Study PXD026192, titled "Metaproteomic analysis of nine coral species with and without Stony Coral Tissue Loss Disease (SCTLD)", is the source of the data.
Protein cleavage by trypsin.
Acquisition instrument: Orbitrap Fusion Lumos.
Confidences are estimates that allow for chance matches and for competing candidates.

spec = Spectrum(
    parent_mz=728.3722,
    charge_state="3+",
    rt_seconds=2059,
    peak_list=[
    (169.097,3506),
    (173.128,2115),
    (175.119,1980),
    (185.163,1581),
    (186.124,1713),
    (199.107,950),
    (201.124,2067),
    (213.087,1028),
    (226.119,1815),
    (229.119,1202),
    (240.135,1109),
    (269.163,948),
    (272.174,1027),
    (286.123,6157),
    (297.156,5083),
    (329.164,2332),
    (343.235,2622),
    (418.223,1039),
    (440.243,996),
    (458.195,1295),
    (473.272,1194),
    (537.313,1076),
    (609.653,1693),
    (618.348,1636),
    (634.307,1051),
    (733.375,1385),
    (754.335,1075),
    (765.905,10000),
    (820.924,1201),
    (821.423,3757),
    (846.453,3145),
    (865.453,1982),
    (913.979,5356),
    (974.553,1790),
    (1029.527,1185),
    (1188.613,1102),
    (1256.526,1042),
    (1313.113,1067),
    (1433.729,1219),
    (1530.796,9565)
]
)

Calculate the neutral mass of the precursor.
Result 2182.095 Da; calc: (m/z − 1.00728) × 3.

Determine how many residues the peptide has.
The peptide is 22 residues long.

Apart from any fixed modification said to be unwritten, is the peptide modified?
Yes, the peptide is modified: deamidation on N12 and deamidation on N16.

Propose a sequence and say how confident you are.
MGPAPAQPGTSN[+0.9840]VKIN[+0.9840]SSTPVK
Estimated confidence: highly likely, 90%

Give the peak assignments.
343.235 → y3
618.348 → y6
733.375 → y7
846.453 → y8
974.553 → y9
537.313 → y10^2
1530.796 → y15
765.905 → y15^2
865.453 → y17^2
913.979 → y18^2
286.123 → b3
820.924 → y16-18^2
821.423 → y16-17^2
169.097 → internal PA
199.107 → internal TP
201.124 → internal IN[+0.9840]-28
226.119 → internal QP
229.119 → internal IN[+0.9840]
240.135 → internal APA
297.156 → internal PAQ